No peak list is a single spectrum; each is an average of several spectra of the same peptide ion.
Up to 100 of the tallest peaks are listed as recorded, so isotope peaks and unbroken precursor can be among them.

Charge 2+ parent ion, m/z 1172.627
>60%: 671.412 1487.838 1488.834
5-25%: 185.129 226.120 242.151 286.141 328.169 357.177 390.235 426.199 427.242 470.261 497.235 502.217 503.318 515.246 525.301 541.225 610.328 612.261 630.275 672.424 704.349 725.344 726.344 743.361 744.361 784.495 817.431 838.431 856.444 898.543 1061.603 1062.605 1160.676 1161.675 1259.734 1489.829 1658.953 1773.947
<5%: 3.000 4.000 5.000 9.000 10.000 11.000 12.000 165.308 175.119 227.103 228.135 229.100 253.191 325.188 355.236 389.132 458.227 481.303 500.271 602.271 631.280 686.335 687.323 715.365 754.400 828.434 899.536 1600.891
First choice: AIIDSADGLPMVVYN(+0.98)IPALSGVK (0.90)
Mods: deamidation on N15
Calculated monoisotopic mass: 2343.2396 Da
Share of listed intensity explained: 37%
Taxon: Escherichia coli
Order not shown by the fragments: A1-I2, I3-S5, P10-N15, P17-A18, S20-K23
Peak labels: 671.41 y7+, 743.36 b8+, 672.42 y7+ isotope, 725.34 b8-H2O+, 390.24 y4+, 784.50 y8+, 185.13 b2+, 856.44 b9+, 328.17 internal PMV, 525.30 internal PALSGV, 744.36 b8+ isotope, 286.14 internal DGL, 838.43 b9-H2O+, 357.18 internal ADGL, 427.24 internal PMVV, 726.34 b8-H2O+ isotope, 1773.95 y17+, 503.32 y5+, 686.34 b7+, 715.37 a8+, 389.13 internal DSAD, 500.27 b5+

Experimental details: The sample was prepared from Escherichia coli. The data were collected using HCD fragmentation.